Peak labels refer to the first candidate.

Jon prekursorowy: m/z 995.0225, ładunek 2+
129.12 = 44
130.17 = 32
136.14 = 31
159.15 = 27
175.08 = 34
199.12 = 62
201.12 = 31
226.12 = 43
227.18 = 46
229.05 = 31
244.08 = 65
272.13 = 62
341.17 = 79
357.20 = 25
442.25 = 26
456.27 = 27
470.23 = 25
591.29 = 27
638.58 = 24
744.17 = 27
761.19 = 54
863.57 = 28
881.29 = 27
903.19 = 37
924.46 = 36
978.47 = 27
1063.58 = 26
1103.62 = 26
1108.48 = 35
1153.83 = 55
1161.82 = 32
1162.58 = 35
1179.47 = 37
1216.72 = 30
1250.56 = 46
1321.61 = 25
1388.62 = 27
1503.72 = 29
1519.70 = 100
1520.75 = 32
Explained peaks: 591.29 = y6 | 761.19 = y8 +GL | 924.46 = y9 +Y | 1108.48 = y11 +LA | 1179.47 = y12 +A | 1250.56 = y13 +A | 1321.61 = y14 +A | 1519.70 = y16 +PT | 227.18 = b2 +II | 341.17 = b3 +N | 470.23 = b4 +E | 881.29 = b9 | 978.47 = y10-NH3 | 199.12 = a2 | 442.25 = a4 | 136.14 = immonium Y | 1520.75 = y16 13C
Rank 1: IINEPTAAALAYGLDKGTGN
ID confidence: confident
Alternative assignments: none close
Mods: none; Calculated mass: 1988.0215 Da; Matched intensity: 47%; Backbone bonds with an ion: 10 of 19; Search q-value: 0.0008; Observed mass: 1988.030 Da

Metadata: Cleavage enzyme: trypsin. The spectra come from Orbitrap Fusion, and fragmentation was by HCD. Fragment tolerance: 0.5 m/z.